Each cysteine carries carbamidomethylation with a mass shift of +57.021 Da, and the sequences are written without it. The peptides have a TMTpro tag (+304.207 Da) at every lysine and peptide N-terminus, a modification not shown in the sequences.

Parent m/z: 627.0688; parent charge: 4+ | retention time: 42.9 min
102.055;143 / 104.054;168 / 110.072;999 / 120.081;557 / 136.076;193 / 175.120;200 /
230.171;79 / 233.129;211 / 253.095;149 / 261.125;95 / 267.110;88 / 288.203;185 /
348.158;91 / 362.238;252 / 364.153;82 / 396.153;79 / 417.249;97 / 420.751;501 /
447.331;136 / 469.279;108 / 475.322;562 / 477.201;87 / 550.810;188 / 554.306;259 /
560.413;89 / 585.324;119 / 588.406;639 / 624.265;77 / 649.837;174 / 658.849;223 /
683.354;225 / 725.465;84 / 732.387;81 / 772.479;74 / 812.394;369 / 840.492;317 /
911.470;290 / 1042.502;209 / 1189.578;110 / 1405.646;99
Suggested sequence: GIIHDPYSEFMVEEHELR (confidence 0.99)
Elemental formula: C106[13C]7H170N26[15N]2O34S
Matched intensity: 97%
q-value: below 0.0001
Source protein: Gamma-tubulin complex component 2 (Tubgcp2, Q921G8)
Peaks accounted for:
175.12,y1
288.20,y2
417.25,y3
554.31,y4
683.35,y5
812.39,y6
911.47,y7
1042.50,y8
1189.58,y9
1405.65,y11
362.24,b1
475.32,b2
588.41,b3
725.47,b4
840.49,b5
420.75,b5++
469.28,b6++
550.81,b7++
658.85,b9++
732.39,b10++
585.32,b8-H2O++
649.84,b9-H2O++
447.33,a2
560.41,a3
233.13,int PY-CO
253.10,int HD
261.13,int PY
267.11,int EH
348.16,int PYS
364.15,int SEF
396.15,int EEH
477.20,int PYSE
102.06,Imm-E
104.05,Imm-M
110.07,Imm-H
120.08,Imm-F
136.08,Imm-Y

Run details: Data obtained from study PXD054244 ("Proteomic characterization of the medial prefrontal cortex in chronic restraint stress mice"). Source organism: Mus musculus. Experimental condition: material: medial prefrontal cortex. Cleaved with trypsin. Measurements were performed with Orbitrap Fusion Lumos as the instrument.